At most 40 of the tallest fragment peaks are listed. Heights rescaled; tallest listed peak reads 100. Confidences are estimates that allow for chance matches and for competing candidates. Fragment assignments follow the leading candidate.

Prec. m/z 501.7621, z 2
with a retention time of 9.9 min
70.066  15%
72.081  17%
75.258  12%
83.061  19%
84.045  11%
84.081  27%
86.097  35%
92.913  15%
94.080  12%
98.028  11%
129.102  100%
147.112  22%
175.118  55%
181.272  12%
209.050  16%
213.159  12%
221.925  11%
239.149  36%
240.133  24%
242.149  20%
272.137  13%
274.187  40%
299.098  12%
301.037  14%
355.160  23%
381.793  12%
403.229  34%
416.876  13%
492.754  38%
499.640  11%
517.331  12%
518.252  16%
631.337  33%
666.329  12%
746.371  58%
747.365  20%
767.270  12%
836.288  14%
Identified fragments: 72.081: imm V; 84.045: imm E-H2O; 84.081: imm K-NH3; 86.097: imm L/I; 175.118: y1; 239.149: b2-H2O; 240.133: b2-NH3; 274.187: y2; 355.160: b3-NH3; 403.229: y3; 492.754: precursor-H2O++; 518.252: y4; 631.337: y5; 746.371: y6
Leading candidate: QKDLDEVR [99%]
Error: -4.5 ppm
Share of listed intensity explained: 51%
Cleavages seen: 6 of 7
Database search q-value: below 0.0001
Protein match: DNA2/NAM7 helicase helicase domain-containing protein (NITMOv2_0128, A0A0K2G6J9)
Neutral mass: 1001.510 Da

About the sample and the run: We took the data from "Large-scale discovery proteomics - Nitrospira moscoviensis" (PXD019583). Material from Nitrospira moscoviensis was analysed. Experimental condition: run type: fraction series; strain: M-1; genome: NZ_CP011801.1; material: cells; medium: NOB mineral salts medium with nitrite; setting: membrane bioreactor, steady state; extract: soluble protein fraction, high pH reversed-phase fractionated; fraction: high pH fraction 8. Cleavage enzyme: trypsin. Spectra from Q Exactive.